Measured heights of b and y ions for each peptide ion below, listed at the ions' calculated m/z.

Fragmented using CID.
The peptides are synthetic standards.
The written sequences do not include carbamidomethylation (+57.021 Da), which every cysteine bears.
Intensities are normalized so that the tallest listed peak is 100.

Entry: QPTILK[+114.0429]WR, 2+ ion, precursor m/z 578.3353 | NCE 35
175.119 <12> (y1)
226.119 <3> (b2)
327.166 <2> (b3)
358.714 <6> (y4 2+)
361.198 <96> (y2)
398.240 <3> (b6 2+)
415.256 <12> (y5 2+)
440.250 <7> (b4)
465.780 <32> (y6 2+)
491.279 <4> (b7 2+)
514.306 <10> (y7 2+)
553.334 <20> (b5)
603.336 <91> (y3)
716.420 <100> (y4)
795.472 <7> (b6)
829.504 <6> (y5)
930.552 <10> (y6)
981.552 <5> (b7)
1027.605 <3> (y7)

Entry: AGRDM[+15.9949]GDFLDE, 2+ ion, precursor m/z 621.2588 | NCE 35
263.087 <19> (y2)
285.167 <1> (b3)
376.171 <7> (y3)
400.194 <3> (b4)
433.677 <6> (b8 2+)
490.219 <12> (b9 2+)
523.240 <6> (y4)
547.229 <4> (b5)
547.732 <100> (b10 2+)
557.229 <4> (y9 2+)
585.740 <5> (y10 2+)
604.251 <9> (b6)
695.288 <2> (y6)
719.278 <15> (b7)
842.324 <2> (y7)
866.346 <18> (b8)
957.351 <1> (y8)
979.430 <56> (b9)
1094.457 <7> (b10)

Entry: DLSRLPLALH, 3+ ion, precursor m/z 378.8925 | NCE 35
156.077 <1> (y1)
229.118 <14> (b2)
275.671 <16> (y5 2+)
293.171 <6> (b5 2+)
340.198 <7> (y3)
341.698 <5> (b6 2+)
398.240 <2> (b7 2+)
410.264 <2> (y7 2+)
453.780 <100> (y8 2+)
472.251 <1> (b4)
550.335 <6> (y5)
585.336 <4> (b5)

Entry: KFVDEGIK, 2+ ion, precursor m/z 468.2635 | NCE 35
147.113 <3> (y1)
260.197 <2> (y2)
276.171 <5> (b2)
317.218 <13> (y3)
330.682 <3> (y6 2+)
375.239 <5> (b3)
404.216 <2> (y7 2+)
446.261 <52> (y4)
490.266 <31> (b4)
561.288 <11> (y5)
619.309 <6> (b5)
660.356 <42> (y6)
676.330 <5> (b6)
789.414 <13> (b7)
807.425 <100> (y7)

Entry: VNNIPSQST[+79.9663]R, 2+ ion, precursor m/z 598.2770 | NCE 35
214.119 <8> (b2)
328.162 <16> (b3)
329.631 <2> (y5 2+)
441.246 <37> (b4)
443.165 <2> (y3)
491.721 <2> (y8 2+)
571.224 <3> (y4)
658.256 <3> (y5)
755.308 <100> (y6)
868.392 <4> (y7)
982.435 <4> (y8)

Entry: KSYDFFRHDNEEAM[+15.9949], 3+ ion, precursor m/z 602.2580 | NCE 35
237.090 <5> (y2)
494.225 <4> (b4)
495.176 <2> (y4)
541.264 <4> (b8 2+)
582.741 <1> (y9 2+)
656.275 <13> (y10 2+)
713.788 <1> (y11 2+)
720.321 <10> (b11 2+)
784.842 <42> (b12 2+)
795.320 <4> (y12 2+)
820.360 <100> (b13 2+)
838.836 <35> (y13 2+)

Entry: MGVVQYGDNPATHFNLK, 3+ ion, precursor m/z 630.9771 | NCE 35
189.069 <3> (b2)
260.197 <3> (y2)
288.138 <18> (b3)
387.206 <6> (b4)
464.256 <5> (y8 2+)
515.265 <6> (b5)
521.308 <28> (y4)
578.791 <3> (y10 2+)
607.302 <36> (y11 2+)
658.367 <3> (y5)
678.328 <5> (b6)
688.833 <38> (y12 2+)
735.349 <3> (b7)
752.863 <40> (y13 2+)
759.415 <6> (y6)
802.397 <100> (y14 2+)
816.367 <3> (b15 2+)
830.452 <1> (y7)
850.376 <6> (b8)
851.931 <12> (y15 2+)
872.909 <3> (b16 2+)
880.442 <66> (y16 2+)
927.505 <3> (y8)
964.419 <3> (b9)
1041.548 <2> (y9)

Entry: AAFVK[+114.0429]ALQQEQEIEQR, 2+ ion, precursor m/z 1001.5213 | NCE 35
290.150 <2> (b3)
303.178 <17> (y2)
389.218 <6> (b4)
432.220 <60> (y3)
536.301 <1> (b9 2+)
545.304 <40> (y4)
631.356 <32> (b5)
674.347 <35> (y5)
702.393 <20> (b6)
785.915 <14> (b13 2+)
802.405 <45> (y6)
807.416 <40> (y12 2+)
815.477 <43> (b7)
856.950 <26> (y13 2+)
914.465 <3> (b15 2+)
930.484 <24> (y14 2+)
931.448 <75> (y7)
943.536 <39> (b8)
966.003 <3> (y15 2+)
1059.506 <82> (y8)
1071.595 <24> (b9)
1187.565 <78> (y9)
1200.637 <26> (b10)
1300.649 <62> (y10)
1328.696 <21> (b11)
1371.686 <100> (y11)
1457.738 <27> (b12)
1570.822 <61> (b13)
1613.824 <18> (y12)
1699.865 <21> (b14)
1712.893 <1> (y13)
1827.924 <13> (b15)

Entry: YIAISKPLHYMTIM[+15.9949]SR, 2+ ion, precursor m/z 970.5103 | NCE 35
348.192 <14> (b3)
461.276 <5> (b4)
548.308 <5> (b5)
623.318 <5> (y5)
676.403 <5> (b6)
696.860 <10> (y11 2+)
740.376 <12> (y12 2+)
754.359 <7> (y6)
796.918 <10> (y13 2+)
832.437 <21> (y14 2+)
886.540 <5> (b8)
917.422 <12> (y7)
1023.599 <7> (b9)
1054.481 <10> (y8)
1186.662 <5> (b10)
1264.618 <100> (y10)
1317.702 <2> (b11)
1392.713 <10> (y11)
1479.745 <17> (y12)